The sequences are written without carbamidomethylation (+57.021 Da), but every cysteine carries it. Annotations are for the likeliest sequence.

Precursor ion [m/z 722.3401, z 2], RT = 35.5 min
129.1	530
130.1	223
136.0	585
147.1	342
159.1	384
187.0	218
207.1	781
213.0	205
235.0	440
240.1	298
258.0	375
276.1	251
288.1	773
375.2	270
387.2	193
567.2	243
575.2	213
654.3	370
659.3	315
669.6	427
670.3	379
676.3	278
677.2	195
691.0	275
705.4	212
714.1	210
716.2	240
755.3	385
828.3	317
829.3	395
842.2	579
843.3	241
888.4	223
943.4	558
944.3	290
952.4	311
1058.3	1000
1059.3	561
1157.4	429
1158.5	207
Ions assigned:
129.1 → y1-H2O+
136.0 → imm. Y
147.1 → y1+
207.1 → a2+
235.0 → b2+
276.1 → y2+
375.2 → y3+
575.2 → y5+
676.3 → y6+
714.1 → parent-NH3++
952.4 → y8+
What it could be:
* AYEQEM(ox)TSLVEK (prob. 0.99)
Modifications: oxidation on M6; Molecular formula: C61H98N14O24S; Precursor mass error: +4.0 ppm; Share of listed intensity explained: 29%; Bonds covered: 7 of 11; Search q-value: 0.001; Source protein: GB1/RHD3-type G domain-containing protein (A0A913XZX5); Location: 350-361; Residues whose order the peaks leave open: A1-Y2, E3-Q4, E5-M6, S8-L9

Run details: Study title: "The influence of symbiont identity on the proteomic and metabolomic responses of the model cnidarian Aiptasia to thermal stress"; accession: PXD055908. The sample is from Exaiptasia diaphana. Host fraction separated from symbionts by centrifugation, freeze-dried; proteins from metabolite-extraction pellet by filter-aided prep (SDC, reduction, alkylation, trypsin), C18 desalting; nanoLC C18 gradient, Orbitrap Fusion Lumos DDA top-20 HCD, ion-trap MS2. Experimental condition: material: host tissue fraction (symbionts removed). Cleavage enzyme: trypsin. The instrument was Orbitrap Fusion Lumos, and the fragmentation method was HCD. MS2 resolution: low (0.5 m/z tolerance).